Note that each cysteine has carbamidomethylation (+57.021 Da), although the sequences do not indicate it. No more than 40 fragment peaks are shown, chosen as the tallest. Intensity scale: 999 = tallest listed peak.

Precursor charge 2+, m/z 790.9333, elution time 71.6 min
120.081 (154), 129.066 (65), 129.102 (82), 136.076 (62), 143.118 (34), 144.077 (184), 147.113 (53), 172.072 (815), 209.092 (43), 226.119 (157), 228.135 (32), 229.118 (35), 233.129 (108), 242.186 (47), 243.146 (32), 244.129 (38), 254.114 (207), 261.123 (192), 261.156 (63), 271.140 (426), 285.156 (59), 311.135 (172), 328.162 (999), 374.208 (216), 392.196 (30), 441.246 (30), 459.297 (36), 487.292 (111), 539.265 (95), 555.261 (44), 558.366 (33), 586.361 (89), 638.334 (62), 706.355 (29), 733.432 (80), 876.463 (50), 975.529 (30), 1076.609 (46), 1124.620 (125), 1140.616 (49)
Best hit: (+43.01)-QVGIP(+15.99)YIIVFMNK
Confidence: moderate
Alternative assignments: (+43.01)-QVGIPYIIVFM(+15.99)NK (very low)
Same sequence; the site is what is uncertain.
Protein: Elongation factor Tu (tuf, A0A191W0Y9)
Position in protein: 125-137
Matched peaks (best match):
328.162,b3
172.072,b1
271.140,b2
254.114,b2-17
144.077,a1
311.135,b3-17
120.081,immonium F
539.265,y4
129.102,y1-18
261.156,y2
638.334,y5
136.076,immonium Y
147.113,y1
1140.616,y9
244.129,y2-17
243.146,a2
392.196,y3
441.246,b4

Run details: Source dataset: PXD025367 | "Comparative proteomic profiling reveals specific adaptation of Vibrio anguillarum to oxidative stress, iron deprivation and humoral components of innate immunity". Organism of origin: Vibrio anguillarum. Proteins were subjected to digestion with trypsin. Fragmentation: HCD; instrument: Q Exactive.